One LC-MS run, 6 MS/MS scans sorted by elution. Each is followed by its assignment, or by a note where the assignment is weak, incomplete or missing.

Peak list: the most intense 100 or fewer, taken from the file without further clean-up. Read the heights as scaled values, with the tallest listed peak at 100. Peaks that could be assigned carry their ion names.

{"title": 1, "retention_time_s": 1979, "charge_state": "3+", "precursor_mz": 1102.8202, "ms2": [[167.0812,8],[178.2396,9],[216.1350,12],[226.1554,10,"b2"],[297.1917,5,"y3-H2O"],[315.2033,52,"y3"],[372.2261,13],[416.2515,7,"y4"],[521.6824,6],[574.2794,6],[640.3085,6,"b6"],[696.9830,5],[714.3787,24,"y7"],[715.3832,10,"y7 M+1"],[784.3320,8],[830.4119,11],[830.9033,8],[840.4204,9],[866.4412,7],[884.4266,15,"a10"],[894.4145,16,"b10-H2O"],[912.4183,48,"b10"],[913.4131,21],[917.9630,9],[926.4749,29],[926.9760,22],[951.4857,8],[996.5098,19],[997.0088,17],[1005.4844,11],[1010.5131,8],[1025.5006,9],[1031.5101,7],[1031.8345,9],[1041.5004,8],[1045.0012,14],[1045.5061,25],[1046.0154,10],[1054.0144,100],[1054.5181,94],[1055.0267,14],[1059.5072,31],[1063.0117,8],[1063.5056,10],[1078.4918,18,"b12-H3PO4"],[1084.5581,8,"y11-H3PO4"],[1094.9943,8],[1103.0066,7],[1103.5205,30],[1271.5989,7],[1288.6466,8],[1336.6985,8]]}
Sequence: KPGNNEGSGAPS[+79.9663]PLSKS[+79.9663]SPATTVTS[+79.9663]PNSTPAK
Reliability: less likely
Alternatives: KPGNNEGSGAPS[+79.9663]PLS[+79.9663]KSSPATTVTS[+79.9663]PNSTPAK (less likely); KPGNNEGSGAPS[+79.9663]PLSKS[+79.9663]SPATTVT[+79.9663]SPNSTPAK (less likely); KPGNNEGSGAPS[+79.9663]PLS[+79.9663]KSSPATTVT[+79.9663]SPNSTPAK (less likely)
Positional isomers that this scan does not fully resolve.

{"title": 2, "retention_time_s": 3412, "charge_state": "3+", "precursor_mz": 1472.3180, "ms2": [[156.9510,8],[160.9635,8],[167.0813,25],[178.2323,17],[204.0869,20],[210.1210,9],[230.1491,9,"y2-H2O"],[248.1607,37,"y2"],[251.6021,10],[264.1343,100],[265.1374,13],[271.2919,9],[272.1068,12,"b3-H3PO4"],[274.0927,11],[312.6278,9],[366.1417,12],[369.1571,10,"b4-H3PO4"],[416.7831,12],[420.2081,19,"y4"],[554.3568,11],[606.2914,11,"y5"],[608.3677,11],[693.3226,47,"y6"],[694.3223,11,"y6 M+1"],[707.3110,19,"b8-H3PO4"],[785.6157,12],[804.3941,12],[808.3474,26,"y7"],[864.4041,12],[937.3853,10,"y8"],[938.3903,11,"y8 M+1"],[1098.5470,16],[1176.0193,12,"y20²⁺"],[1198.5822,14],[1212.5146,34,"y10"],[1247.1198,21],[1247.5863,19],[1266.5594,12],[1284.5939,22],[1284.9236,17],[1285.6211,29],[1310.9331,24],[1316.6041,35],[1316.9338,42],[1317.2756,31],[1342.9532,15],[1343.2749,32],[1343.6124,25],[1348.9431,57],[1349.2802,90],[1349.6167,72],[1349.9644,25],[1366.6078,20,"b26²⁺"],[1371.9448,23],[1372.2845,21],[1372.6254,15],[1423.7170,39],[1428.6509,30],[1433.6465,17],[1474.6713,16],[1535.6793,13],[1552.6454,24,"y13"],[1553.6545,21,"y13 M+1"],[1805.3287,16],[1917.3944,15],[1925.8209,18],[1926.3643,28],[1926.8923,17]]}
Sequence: MAS[+79.9663]PPPSGPPSAAHTPFHQSPVEEKSEPQDFQEDSWGDTK picked at isotope +2
Reliability: less likely
Alternatives: MASPPPSGPPSAAHTPFHQS[+79.9663]PVEEKSEPQDFQEDSWGDTK picked at isotope +2 (less likely); MASPPPSGPPSAAHT[+79.9663]PFHQSPVEEKSEPQDFQEDSWGDTK picked at isotope +2 (less likely); MASPPPS[+79.9663]GPPSAAHTPFHQSPVEEKSEPQDFQEDSWGDTK picked at isotope +2 (less likely)
Positional isomers that this scan does not fully resolve.

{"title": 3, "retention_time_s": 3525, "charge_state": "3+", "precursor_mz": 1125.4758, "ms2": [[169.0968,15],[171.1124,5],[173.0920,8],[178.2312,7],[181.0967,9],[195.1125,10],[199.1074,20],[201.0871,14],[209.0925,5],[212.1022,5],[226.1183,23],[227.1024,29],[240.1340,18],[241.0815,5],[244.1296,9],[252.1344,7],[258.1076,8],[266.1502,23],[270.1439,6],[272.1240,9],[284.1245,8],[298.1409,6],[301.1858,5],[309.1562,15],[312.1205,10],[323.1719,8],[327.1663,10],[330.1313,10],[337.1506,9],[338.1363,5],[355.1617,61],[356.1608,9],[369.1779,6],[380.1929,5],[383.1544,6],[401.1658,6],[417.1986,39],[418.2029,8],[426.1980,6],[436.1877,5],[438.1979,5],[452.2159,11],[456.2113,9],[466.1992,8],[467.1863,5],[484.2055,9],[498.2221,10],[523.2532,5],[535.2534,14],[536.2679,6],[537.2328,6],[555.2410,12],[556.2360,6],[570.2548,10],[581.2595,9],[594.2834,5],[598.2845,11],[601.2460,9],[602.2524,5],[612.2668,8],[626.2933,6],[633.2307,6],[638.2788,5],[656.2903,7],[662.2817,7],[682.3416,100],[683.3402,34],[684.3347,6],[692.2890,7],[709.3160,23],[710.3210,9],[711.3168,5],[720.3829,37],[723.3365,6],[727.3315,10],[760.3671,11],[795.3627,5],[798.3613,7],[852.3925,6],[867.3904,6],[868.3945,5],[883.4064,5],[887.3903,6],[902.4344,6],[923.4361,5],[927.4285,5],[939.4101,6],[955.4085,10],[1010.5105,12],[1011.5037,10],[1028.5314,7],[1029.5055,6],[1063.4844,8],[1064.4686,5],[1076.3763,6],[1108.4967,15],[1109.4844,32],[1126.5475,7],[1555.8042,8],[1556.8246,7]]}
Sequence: no peptide assigned

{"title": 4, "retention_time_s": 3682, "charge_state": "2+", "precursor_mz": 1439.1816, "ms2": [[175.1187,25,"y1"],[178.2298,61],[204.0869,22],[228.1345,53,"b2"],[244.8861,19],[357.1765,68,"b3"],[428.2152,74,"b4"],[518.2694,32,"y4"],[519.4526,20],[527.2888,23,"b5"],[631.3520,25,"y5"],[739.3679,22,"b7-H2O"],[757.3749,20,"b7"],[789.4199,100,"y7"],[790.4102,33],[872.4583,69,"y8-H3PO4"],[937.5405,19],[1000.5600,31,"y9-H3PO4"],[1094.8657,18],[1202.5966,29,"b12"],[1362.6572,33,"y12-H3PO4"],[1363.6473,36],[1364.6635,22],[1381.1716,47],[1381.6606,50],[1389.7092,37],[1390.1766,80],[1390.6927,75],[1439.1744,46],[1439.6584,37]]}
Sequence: NLEAVETLGSTSTIC[+57.0215]SDKT[+79.9663]GTLTQNR picked at isotope +1
Reliability: more likely than not
Alternatives: NLEAVETLGSTSTIC[+57.0215]SDKTGT[+79.9663]LTQNR picked at isotope +1 (less likely)
Positional isomers that this scan does not fully resolve.

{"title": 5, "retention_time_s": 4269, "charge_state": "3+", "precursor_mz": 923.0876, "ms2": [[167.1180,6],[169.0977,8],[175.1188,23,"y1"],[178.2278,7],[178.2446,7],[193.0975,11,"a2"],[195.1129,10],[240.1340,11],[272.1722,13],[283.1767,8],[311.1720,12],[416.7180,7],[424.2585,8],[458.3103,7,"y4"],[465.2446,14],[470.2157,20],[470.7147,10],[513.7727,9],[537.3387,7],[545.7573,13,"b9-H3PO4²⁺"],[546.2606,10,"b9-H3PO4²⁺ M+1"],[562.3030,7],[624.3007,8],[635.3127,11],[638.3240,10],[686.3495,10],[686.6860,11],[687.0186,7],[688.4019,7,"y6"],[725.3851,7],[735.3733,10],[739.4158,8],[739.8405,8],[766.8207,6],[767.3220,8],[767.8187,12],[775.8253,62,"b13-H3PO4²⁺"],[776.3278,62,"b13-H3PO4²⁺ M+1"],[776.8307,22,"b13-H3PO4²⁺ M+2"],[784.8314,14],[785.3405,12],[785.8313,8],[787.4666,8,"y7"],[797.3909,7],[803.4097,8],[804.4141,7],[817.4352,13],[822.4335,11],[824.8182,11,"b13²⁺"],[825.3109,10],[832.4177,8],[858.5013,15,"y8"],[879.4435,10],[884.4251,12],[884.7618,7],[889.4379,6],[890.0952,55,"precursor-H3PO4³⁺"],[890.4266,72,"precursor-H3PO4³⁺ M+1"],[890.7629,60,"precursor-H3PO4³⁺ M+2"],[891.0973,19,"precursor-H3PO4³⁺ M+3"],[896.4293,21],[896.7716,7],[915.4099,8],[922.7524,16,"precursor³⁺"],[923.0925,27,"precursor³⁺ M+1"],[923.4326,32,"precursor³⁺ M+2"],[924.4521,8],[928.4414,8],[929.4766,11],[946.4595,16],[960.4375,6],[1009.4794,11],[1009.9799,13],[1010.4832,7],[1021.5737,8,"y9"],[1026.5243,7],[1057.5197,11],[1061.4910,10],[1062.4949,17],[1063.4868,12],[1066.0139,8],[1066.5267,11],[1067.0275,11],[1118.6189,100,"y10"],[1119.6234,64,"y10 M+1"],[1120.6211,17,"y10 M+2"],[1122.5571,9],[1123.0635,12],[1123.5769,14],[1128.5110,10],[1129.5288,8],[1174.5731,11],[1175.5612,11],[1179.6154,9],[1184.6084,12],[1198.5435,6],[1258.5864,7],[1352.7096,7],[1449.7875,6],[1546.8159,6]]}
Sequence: GYFEDRRPS[+79.9663]ANC[+57.0215]DPYAVTEAIVR picked at isotope +1
Reliability: highly likely
Mods: phosphorylation on S9 and carbamidomethylation on C12; Matched intensity: 49%

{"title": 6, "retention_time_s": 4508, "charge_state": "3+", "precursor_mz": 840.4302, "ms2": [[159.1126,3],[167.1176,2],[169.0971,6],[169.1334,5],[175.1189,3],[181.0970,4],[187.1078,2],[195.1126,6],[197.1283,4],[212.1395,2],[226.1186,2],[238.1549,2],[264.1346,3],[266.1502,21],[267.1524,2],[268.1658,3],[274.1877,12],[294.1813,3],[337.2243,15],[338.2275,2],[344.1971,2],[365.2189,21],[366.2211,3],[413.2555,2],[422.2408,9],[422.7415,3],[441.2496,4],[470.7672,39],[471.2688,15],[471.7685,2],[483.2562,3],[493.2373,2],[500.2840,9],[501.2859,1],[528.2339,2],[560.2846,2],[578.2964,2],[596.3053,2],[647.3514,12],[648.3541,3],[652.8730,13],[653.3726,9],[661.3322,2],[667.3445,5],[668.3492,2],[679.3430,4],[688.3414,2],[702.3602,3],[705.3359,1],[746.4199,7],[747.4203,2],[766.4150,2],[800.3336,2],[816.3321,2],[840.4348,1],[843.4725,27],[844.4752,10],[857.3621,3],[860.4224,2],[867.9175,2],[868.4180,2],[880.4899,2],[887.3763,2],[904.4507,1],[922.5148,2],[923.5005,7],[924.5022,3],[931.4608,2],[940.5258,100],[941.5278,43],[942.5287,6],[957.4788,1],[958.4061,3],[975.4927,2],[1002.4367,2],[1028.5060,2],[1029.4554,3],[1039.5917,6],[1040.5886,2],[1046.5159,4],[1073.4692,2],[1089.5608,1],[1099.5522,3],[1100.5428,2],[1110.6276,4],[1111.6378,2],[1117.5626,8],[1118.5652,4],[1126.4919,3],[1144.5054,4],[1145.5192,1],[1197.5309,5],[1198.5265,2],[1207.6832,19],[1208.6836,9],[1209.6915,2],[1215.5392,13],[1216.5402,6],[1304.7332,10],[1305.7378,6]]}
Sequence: none found

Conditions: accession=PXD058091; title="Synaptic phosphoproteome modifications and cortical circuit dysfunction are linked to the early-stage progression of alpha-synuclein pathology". Organism: Mus musculus. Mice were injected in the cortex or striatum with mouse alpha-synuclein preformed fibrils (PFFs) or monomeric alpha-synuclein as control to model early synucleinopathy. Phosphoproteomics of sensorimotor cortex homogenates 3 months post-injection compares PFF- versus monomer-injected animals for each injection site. The sample: strain: C57; material: sensorimotor cortex homogenate; treatment: alpha-synuclein preformed fibrils; time: 3 months post-injection; extract: phosphopeptide enrichment (PolyMAC). Protease: trypsin. Mass spectrometer Orbitrap Fusion Lumos, fragmentation HCD.